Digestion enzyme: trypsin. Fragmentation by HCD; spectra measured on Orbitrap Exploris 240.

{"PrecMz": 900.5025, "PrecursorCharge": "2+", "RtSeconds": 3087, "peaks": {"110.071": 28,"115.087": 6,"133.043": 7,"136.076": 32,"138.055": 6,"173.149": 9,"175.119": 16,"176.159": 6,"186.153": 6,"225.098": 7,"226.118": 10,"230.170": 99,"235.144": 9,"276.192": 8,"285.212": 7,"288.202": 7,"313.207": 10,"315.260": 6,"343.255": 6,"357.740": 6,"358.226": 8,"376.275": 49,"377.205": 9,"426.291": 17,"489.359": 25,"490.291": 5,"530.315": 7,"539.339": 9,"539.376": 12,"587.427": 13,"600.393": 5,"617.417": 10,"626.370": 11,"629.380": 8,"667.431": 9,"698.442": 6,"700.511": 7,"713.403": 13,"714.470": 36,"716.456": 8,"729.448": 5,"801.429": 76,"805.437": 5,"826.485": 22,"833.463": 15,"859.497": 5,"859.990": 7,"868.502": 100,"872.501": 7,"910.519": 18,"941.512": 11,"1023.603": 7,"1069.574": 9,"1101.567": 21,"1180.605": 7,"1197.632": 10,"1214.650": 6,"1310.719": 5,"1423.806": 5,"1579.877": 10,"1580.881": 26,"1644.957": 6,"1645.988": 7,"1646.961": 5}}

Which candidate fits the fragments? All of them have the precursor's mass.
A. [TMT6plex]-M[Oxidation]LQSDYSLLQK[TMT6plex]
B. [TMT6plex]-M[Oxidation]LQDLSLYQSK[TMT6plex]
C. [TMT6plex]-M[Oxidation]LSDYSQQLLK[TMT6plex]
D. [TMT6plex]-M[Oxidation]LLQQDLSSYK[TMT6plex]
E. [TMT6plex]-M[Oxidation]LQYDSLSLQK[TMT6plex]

It's D: [TMT6plex]-M[Oxidation]LLQQDLSSYK[TMT6plex]. Ion matches (b and y): 6 for A, 5 for B, 6 for C, 13 for D and 6 for E.

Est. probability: 0.99
Peak identities: 136.076 is immonium Y | 230.170 is tag ion | 376.275 is y_1 | 377.205 is b_1 | 426.291 is b_2-64 | 490.291 is b_2 | 539.339 is y_2 | 539.376 is b_3-64 | 626.370 is y_3 | 667.431 is b_4-64 | 713.403 is y_4 | 826.485 is y_5 | 859.497 is b_5 | 868.502 is precursor-64(2+) | 910.519 is b_6-64 | 941.512 is y_6 | 1023.603 is b_7-64 | 1069.574 is y_7 | 1180.605 is y_8-17 | 1197.632 is y_8 | 1310.719 is y_9 | 1423.806 is y_10